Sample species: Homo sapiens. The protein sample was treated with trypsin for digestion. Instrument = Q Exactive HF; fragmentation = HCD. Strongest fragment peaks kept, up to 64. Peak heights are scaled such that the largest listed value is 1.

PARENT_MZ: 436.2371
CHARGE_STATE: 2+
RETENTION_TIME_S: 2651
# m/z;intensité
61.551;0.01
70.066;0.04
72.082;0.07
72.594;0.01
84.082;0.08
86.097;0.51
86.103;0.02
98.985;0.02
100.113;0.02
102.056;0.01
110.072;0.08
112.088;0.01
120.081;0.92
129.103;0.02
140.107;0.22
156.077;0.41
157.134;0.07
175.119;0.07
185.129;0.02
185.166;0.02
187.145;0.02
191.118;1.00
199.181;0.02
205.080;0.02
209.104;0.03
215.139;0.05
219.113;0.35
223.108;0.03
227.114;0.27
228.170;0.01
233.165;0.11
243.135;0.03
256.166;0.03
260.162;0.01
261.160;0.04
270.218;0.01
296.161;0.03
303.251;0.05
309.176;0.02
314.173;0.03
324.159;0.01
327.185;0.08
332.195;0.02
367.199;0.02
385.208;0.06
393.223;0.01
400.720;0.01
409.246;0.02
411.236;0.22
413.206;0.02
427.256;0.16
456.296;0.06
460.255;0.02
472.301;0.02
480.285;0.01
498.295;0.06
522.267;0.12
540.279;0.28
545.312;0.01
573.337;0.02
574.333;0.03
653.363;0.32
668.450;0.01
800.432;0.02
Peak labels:
mz,ion
156.077,y1+
227.114,y2+
411.236,y3+
540.279,y4+
653.363,y5+
327.185,y5++
800.432,y6+
400.720,y6++
219.113,b2+
332.195,b3+
209.104,y2-H2O+
393.223,y3-H2O+
522.267,y4-H2O+
191.118,a2+
215.139,internal LE-CO
228.170,internal K(prop)A-CO
233.165,internal FL-CO
243.135,internal LE
256.166,internal K(prop)A
261.160,internal FL
296.161,internal EK(prop)-H2O
314.173,internal EK(prop)
367.199,internal EK(prop)A-H2O
385.208,internal EK(prop)A
409.246,internal LEK(prop)-H2O
427.256,internal LEK(prop)
498.295,internal LEK(prop)A
86.097,Imm-L/I
102.056,Imm-E
110.072,Imm-H
120.081,Imm-F
Match: AFLEK(prop)AH, very likely, 90%
Mass error: -0.4 ppm
Share of listed intensity explained: 83%
From protein: Low molecular weight phosphotyrosine protein phosphatase (ACP1, P24666)
Residues: 152-158
Organism: Homo sapiens
Neutral mass: 870.460 Da
Order not shown by the fragments: none